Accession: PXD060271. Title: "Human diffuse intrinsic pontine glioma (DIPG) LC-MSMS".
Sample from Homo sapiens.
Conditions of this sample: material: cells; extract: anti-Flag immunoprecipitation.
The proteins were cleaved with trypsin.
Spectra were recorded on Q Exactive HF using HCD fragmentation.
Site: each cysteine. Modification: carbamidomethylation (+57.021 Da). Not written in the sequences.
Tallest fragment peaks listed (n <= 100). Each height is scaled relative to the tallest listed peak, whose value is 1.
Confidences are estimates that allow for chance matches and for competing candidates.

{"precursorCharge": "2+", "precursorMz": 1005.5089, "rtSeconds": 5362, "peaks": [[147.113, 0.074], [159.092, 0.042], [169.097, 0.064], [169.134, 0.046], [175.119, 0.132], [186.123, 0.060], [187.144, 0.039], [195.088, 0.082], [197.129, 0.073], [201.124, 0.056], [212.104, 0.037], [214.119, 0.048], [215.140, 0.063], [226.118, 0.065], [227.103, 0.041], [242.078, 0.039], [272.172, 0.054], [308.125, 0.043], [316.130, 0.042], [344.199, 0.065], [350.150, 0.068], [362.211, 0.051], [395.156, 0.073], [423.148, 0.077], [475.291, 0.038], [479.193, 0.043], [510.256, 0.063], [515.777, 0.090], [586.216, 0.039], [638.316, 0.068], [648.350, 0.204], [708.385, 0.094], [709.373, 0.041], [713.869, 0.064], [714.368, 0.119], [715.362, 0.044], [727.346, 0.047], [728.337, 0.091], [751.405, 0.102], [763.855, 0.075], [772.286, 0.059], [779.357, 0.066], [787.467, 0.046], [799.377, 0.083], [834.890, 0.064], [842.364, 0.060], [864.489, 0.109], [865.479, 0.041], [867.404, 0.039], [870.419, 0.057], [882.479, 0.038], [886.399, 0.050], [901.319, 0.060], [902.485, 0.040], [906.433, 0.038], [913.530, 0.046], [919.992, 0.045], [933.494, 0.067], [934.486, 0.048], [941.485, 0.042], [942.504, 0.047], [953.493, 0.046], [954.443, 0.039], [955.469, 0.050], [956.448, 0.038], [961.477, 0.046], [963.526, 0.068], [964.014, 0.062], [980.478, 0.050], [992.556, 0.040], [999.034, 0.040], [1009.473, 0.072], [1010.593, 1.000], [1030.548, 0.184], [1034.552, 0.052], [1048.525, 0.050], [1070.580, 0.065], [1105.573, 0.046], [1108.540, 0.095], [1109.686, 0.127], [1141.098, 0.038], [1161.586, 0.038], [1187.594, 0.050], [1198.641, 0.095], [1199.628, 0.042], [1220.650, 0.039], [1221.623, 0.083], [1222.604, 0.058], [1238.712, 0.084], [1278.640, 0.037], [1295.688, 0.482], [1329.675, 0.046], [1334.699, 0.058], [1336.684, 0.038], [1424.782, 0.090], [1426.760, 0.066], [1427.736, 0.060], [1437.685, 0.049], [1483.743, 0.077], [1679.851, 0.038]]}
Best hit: DSGYYWEVPPSEVQLLK
Assignment confidence: 0.90
Elemental formula: C94H136N20O29
Calculated mass: 2008.9782 Da
Precursor mass error: +12.5 ppm
Explained intensity: 25%
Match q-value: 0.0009
Source protein: Serine/threonine-protein kinase A-Raf (ARAF, P10398)
Taxon: Homo sapiens
Peak annotations: y(1) = 147.11, y(8) = 913.53, y(9) = 1010.59, y(11) = 1238.71, y(12) = 1424.78, b(4) = 423.15, b(5) = 586.22, b(6) = 772.29, b(7) = 901.32, b(3)-18 = 242.08, a(4) = 395.16, SGY internal = 308.13, YWE internal = 479.19, PPSEV internal = 510.26, PPSEVQ internal = 638.32, imm W = 159.09